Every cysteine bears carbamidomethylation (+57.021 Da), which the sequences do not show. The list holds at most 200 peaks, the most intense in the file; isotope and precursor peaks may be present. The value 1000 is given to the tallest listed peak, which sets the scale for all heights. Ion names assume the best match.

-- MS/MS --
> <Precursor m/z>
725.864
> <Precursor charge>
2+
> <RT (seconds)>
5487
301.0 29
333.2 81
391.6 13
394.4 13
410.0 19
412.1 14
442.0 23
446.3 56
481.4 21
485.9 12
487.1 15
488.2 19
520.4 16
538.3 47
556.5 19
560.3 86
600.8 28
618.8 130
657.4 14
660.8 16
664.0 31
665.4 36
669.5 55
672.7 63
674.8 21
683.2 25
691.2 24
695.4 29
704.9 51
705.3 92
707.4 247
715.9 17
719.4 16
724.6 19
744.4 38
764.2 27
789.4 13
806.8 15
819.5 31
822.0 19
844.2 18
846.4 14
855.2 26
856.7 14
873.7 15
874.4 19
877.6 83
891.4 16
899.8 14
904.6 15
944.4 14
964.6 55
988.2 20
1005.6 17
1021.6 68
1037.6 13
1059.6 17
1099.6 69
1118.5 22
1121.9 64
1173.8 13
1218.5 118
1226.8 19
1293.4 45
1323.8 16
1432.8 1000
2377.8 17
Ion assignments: 333.2 = y3 +GEK, 446.3 = y4 +I, 560.3 = y5 +N, 707.4 = y6 +F, 877.6 = y8 +GI, 964.6 = y9 +S, 1021.6 = y10 +G, 618.8 = y13 2+ +GGT, 669.5 = y14 2+ +T, 744.4 = b9, 1005.6 = b11 +FN, 1118.5 = b12 +I
Call: ITGGTGSGIFNIGEK
Match confidence: 0.99
Elemental formula: C63H103N17O22; Calculated mass: 1449.7464 Da; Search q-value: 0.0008; Protein: Cadherin domain-containing protein, DUF4347 (dnm_038860, A0A975BLU0); Organism: Desulfonema magnum; Neutral mass: 1449.713 Da; Order taken from the database: G3-T5, G8-I9, G13-K15

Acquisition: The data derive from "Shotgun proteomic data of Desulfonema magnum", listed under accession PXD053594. Sample organism: Desulfonema magnum str. Montpellier. Sample conditions: material: cells; medium: butyrate; extract: whole-cell lysate, in-solution tryptic digest (shotgun). Proteolysis was carried out with trypsin. MS instrument: Bruker Daltonics amaZon series. Fragment tolerance: 0.5 m/z.